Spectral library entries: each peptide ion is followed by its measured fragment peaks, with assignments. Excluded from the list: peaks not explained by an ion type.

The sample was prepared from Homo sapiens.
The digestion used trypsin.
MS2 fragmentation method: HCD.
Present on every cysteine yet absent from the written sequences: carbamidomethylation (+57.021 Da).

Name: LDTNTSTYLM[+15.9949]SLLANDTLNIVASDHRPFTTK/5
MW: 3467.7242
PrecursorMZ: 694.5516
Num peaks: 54
136.075 341 Imm-Y
157.133 185 int(LA-CO)
185.128 139 int(LA)
186.087 88 int(AN)
200.139 214 int(LN-CO)
201.123 299 a2
216.097 137 int(TN)
217.064 87 int(M[+15.9949]S-H2O)
228.134 253 int(LN)
229.117 237 b2
230.076 104 int(ND)
235.074 165 int(M[+15.9949]S)
301.113 90 int(AND)
313.113 114 int(DTN-H2O)
314.206 103 int(SLL)
327.202 84 int(NIV)
330.150 90 int(LM[+15.9949]S-H2O)
331.122 87 int(DTN)
348.158 231 int(LM[+15.9949]S)
426.196 96 b4-H2O
443.747 374 y7++
527.243 106 b5-H2O
544.776 126 y9++
545.261 167 b5
580.295 522 y10++
593.329 209 y5
614.273 96 b6-H2O
620.823 131 y11-H2O++
629.829 999 y11++
686.371 328 y12++
715.323 124 b7-H2O
734.391 94 y13-H2O++
734.883 157 y13-NH3++
743.392 859 y13++
749.423 74 y6
791.427 77 y14-NH3++
799.934 314 y14++
850.459 233 y15++
878.386 170 b8-H2O
879.378 160 b8-NH3
886.487 446 y7
896.397 181 b8
907.971 206 y16++
956.482 149 y17-NH3++
964.992 402 y17++
992.003 155 y18-NH3++
1000.512 423 y18++
1009.482 107 b9
1048.545 77 y19-NH3++
1057.054 192 y19++
1088.546 118 y9
1159.583 210 y10
1225.540 102 b11-H2O
1258.651 144 y11
Reliability: 99%

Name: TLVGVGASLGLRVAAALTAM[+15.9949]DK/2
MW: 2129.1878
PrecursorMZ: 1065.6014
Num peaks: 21
147.112 42 y1
187.144 93 a2
215.139 151 b2
262.138 67 y2
314.208 26 b3
345.178 39 y3-CH4SO
371.229 95 b4
409.175 68 y3
442.305 36 a5
470.302 32 b5
480.214 62 y4
581.260 77 y5
694.354 26 y6
765.388 25 y7
909.002 93 y19++
958.539 112 y20++
1033.600 999 p-CH4SO++
1056.590 63 p-H2O++
1514.858 20 y15-H2O
1532.907 46 b17-NH3
1817.020 51 y19
Reliability: 99%

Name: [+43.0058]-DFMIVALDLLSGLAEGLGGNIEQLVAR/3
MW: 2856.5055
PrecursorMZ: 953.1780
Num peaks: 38
104.053 51 Imm-M
120.081 543 Imm-F
143.118 51 int(VA-CO)
171.113 64 int(VA)
175.119 160 y1
201.123 59 int(LS)
242.150 90 int(QL)
246.156 343 y2
258.108 53 int(EQ)
258.145 45 int(LSG)
278.114 44 a2
300.155 76 int(ALD)
306.108 999 b2
342.203 59 int(LDL)
345.224 141 y3
399.224 47 int(VALD)
409.154 130 a3
413.241 59 int(ALDL)
437.149 999 b3
458.307 86 y4
550.233 757 b4
586.369 139 y5
649.301 465 b5
715.410 224 y6
720.338 327 b6
828.496 96 y7
833.423 195 b7
942.536 97 y8
948.451 53 b8
999.558 323 y9
1056.580 788 y10
1061.537 47 b9
1096.606 42 y22-NH3++
1169.663 130 y11
1226.687 364 y12
1355.724 194 y13
1426.769 214 y14
1683.903 61 y17
Reliability: 99%

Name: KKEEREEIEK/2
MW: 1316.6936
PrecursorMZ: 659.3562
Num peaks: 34
101.108 94 a1
129.102 940 y1-H2O
130.086 360 y1-NH3
147.113 588 y1
257.197 173 b2
258.145 420 y2-H2O
276.155 335 y2
386.238 100 b3
389.239 153 y3
465.237 120 b7++
518.283 83 y4
521.781 186 b8++
531.256 33 y8++
577.294 68 b9-H2O++
577.789 136 b9-NH3++
586.301 928 b9++
595.307 987 y9++
647.321 36 y5
650.349 749 p-H2O++
650.846 999 p-NH3++
671.389 33 b5
800.425 112 b6
803.425 178 y6
912.444 29 b7-NH3
914.459 44 y7-H2O
929.470 411 b7
932.469 238 y7
1014.560 78 a8
1025.526 32 b8-NH3
1042.553 416 b8
1061.508 649 y8
1154.563 27 b9-NH3
1171.598 622 b9
1189.606 530 y9
Reliability: 99%

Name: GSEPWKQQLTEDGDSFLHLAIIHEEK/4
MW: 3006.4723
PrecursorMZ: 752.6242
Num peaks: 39
127.049 397 b2-H2O
129.101 754 y1-H2O
130.086 194 y1-NH3
145.060 250 b2
147.112 485 y1
159.091 274 Imm-W
185.128 196 int(LA)
203.102 294 y3++
242.148 403 int(QL)
251.149 220 int(LH)
256.091 599 b3-H2O
256.143 536 int(PW-CO)
267.107 278 int(HE)
276.154 307 y2
284.137 569 int(PW)
387.184 377 y3-H2O
405.196 354 y3
412.232 358 int(PWK)
540.292 312 int(PWKQ)
542.253 968 y4
545.302 380 y9++
601.847 185 y10++
655.335 350 y5
668.348 305 int(PWKQQ)
718.892 327 y12++
768.425 243 y6
781.434 266 int(PWKQQL)
804.917 452 y14++
813.388 275 b7
839.459 999 y7
862.429 538 y15++
912.130 221 y23+++
917.946 294 y16-H2O++
926.950 475 y16++
941.441 644 b8
952.539 696 y8
977.473 724 y17++
1089.602 784 y9
1153.574 241 y20-NH3++
Reliability: 99%